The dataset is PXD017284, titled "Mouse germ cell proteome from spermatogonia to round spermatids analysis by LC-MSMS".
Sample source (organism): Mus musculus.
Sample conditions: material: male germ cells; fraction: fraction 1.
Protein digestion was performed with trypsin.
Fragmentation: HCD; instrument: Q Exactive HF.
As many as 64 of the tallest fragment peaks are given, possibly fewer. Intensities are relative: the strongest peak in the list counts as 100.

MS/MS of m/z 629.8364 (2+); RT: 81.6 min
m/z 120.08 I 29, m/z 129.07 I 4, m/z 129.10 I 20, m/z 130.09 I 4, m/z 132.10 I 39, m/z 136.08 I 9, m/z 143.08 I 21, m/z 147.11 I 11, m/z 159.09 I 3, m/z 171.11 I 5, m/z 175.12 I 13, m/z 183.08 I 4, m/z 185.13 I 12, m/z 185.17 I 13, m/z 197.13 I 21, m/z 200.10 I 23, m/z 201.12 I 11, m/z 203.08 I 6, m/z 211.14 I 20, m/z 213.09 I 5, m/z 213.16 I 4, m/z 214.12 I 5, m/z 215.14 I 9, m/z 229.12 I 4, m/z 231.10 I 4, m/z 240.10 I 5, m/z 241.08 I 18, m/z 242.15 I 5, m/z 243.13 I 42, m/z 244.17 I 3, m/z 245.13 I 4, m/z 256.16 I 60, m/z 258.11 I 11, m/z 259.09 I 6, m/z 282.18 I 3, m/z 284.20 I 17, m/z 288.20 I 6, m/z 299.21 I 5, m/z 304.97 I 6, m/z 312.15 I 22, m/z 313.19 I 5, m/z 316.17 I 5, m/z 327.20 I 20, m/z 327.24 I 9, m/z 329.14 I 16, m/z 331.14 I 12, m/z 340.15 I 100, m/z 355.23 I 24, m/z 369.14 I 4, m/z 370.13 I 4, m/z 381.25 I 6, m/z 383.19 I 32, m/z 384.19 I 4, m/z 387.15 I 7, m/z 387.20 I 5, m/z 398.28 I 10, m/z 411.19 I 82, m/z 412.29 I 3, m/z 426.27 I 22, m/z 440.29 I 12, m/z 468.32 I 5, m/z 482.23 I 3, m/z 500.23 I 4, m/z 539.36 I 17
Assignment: AALVALMAQEEL
ID confidence: 98%
Formula: C55H95N13O18S | Monoisotopic mass: 1257.6639 Da | Mass error: -4.5 ppm | Bonds covered: 6 of 11 | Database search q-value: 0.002 | Measured neutral mass: 1257.658 Da | Residues whose order the peaks leave open: M7-E11
Fragment ions:
| m/z | ion |
|---|---|
| 256.16 | b3 |
| 243.13 | y2-H2O |
| 132.10 | y1 |
| 355.23 | b4 |
| 426.27 | b5 |
| 143.08 | b2 |
| 539.36 | b6 |
| 284.20 | internal ALV |
| 329.14 | internal AQE |
| 331.14 | internal MAQ |
| 398.28 | a5 |
| 327.24 | a4 |
| 387.15 | internal QEE |
| 316.17 | internal ALM |
| 387.20 | internal ALMA |
| 500.23 | y4-H2O |
| 369.14 | internal QEE-H2O |